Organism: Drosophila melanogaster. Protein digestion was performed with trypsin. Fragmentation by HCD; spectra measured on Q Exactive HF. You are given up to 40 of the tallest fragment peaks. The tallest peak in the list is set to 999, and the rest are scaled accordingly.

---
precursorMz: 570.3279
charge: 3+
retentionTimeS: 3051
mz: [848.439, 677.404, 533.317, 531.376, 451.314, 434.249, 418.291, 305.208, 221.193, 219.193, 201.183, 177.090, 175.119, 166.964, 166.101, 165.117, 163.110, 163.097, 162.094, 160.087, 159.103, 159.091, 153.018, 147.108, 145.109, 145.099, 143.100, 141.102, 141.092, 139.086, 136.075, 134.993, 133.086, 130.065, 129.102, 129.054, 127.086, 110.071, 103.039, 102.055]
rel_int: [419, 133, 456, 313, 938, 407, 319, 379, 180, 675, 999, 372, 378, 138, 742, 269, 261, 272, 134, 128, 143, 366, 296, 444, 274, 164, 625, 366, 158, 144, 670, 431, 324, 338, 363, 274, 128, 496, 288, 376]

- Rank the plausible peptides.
  [iTRAQ8plex]-EVWEIAPEK[iTRAQ8plex] [99%]

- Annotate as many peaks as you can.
  102.055	imm. E
159.091	imm. W
305.208	cleaved tag
434.249	b1
451.314	y1
533.317	b2
677.404	y3
848.439	b4

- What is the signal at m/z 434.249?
  m/z 434.249 is identified as b1, representing the first residue (E), charge 1+.